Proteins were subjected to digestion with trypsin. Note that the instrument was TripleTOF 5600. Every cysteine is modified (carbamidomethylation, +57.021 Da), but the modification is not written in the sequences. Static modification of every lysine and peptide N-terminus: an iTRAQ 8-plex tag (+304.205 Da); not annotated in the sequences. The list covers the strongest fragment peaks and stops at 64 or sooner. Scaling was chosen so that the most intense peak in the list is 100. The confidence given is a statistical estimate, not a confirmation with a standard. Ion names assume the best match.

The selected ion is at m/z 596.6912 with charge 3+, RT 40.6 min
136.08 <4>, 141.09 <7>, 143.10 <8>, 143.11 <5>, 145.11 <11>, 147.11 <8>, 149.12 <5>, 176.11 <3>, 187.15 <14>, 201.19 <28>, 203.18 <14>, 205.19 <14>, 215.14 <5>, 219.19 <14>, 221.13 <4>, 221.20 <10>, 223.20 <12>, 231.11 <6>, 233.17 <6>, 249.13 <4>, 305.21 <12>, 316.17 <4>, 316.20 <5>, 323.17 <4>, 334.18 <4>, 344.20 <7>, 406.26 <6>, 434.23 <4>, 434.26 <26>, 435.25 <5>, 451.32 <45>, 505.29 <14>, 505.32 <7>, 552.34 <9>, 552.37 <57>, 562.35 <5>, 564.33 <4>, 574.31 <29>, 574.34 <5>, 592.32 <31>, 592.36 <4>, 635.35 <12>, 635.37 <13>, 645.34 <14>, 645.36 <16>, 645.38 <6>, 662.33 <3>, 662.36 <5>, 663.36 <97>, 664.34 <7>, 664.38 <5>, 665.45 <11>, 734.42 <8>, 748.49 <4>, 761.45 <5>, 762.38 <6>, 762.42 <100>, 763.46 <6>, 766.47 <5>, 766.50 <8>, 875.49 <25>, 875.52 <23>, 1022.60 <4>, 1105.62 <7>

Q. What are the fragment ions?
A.
y1: 451.32
y2: 552.37
y3: 665.45
y4: 766.50
b1: 434.26
b2: 505.29
b3: 592.32
b4: 663.36
b5: 762.42
b6: 875.52
b7: 1022.60
y4-H2O: 748.49
y6-NH3^2: 505.32
b3-H2O: 574.31
b4-H2O: 645.36
b8-H2O: 1105.62
a1: 406.26
a3: 564.33
int TI-CO: 187.15
int TI: 215.14
whole tag: 305.21

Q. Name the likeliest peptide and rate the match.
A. EASAVLFTITK
Chance of being right: 0.99

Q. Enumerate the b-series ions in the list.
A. b1, b2, b3, b4, b5, b6 and b7.